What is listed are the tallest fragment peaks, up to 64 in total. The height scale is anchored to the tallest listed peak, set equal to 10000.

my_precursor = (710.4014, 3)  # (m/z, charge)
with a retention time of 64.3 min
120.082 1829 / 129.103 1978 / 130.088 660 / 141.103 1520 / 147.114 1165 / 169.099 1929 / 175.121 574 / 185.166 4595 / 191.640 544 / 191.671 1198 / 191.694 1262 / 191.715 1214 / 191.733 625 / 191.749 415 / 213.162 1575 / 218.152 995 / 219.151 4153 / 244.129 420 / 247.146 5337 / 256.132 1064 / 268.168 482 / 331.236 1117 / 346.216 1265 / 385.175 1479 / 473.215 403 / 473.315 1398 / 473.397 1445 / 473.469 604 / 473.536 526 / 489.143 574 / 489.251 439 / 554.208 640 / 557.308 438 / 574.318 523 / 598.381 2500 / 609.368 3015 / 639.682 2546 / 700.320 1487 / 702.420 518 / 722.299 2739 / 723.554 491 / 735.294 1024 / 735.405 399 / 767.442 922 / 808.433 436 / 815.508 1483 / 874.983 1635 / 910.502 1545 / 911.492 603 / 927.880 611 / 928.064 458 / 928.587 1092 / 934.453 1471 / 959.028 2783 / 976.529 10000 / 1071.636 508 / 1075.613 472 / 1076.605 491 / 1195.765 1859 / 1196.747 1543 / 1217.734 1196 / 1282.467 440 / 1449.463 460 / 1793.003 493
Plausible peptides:
#1 VLPASELSDPGLLLKQDLAK, carrying a sodium ion in place of a proton (+21.982 Da) at an undetermined site	90%
Precursor neutral mass: 2128.182 Da
Peak assignments:
129.10,y1-H2O
130.09,y1-NH3
147.11,y1
185.17,a2
213.16,b2
218.15,y2
256.13,internal PAS
268.17,internal PGL
331.24,y3
574.32,y5
598.38,y11++
702.42,y6
815.51,y7
874.98,y16++
910.50,y17++
928.59,y8
934.45,b9
959.03,y18++
1195.77,y11

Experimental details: Sampled organism(s): Homo sapiens. Conditions of this sample: strain: HEK293T; material: cells; genotype: stable expression of C-terminal SFB-tagged SLX4IP; treatment: mitomycin C; dose: 100 ng/ml; time: 24 h; extract: tandem affinity purification (streptavidin and S-protein beads). Peptides were generated by digestion with trypsin. Measured on Q Exactive (HCD).